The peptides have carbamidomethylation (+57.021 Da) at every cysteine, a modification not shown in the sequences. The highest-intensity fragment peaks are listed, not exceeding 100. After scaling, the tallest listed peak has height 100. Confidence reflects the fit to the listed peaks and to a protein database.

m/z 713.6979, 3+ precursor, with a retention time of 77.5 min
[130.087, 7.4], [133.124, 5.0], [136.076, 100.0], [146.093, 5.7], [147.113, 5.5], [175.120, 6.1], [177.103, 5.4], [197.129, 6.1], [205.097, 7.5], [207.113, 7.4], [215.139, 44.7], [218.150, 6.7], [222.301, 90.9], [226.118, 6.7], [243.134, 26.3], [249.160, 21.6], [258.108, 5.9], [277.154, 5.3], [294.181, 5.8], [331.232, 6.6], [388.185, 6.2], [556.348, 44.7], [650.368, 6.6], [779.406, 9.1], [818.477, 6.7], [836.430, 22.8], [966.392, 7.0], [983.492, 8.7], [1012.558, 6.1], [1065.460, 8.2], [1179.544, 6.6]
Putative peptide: ELYITGESYAGHYVPQLAK
Match confidence: good, 90%
Mods: none | Cleavages seen: 7 of 18 | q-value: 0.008 | From protein: Carboxypeptidase (KK1_019353, A0A151TCH9) | Residues: 172-190 | Organism: Cajanus cajan | Observed mass: 2138.072 Da | Order not shown by the fragments: E1-L2, Y3-A10, G11-H12, Y13-V14, P15-Q16
Assignments:
ion	m/z
y1-NH3	130.087
Imm-Y	136.076
y1	147.113
internal VP	197.129
a2	215.139
y2	218.150
internal PQ	226.118
b2	243.134
internal LY-CO	249.160
internal LY	277.154
y3	331.232
b3-H2O	388.185
y5	556.348
y7	818.477
y9	1012.558

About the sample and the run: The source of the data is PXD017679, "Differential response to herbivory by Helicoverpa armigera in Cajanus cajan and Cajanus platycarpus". Biological source: Cajanus cajan. The sample: material: leaf. Protein digestion was performed with trypsin. Acquisition was done on Q Exactive HF.